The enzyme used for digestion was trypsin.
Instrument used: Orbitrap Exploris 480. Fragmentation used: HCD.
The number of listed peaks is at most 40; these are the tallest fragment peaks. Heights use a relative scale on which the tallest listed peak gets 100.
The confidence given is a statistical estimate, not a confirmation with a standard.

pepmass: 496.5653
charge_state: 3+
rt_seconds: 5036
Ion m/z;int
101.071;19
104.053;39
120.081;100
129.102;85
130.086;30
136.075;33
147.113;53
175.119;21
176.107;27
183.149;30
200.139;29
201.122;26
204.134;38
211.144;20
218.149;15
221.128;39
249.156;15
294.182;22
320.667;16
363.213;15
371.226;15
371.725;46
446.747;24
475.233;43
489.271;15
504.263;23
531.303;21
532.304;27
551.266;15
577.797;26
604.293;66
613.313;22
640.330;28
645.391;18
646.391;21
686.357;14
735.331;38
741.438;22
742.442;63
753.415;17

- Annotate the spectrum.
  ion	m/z
imm F	120.081
y1-H2O	129.102
y1	147.113
precursor-CH4SO+++	475.233
imm M	104.053
y1-NH3	130.086
y9++	577.797
y7++	446.747
y8++	504.263
y2	294.182
y10++	613.313

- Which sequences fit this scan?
  M[Oxidation]DAFDAIREEFK
Match confidence: 99%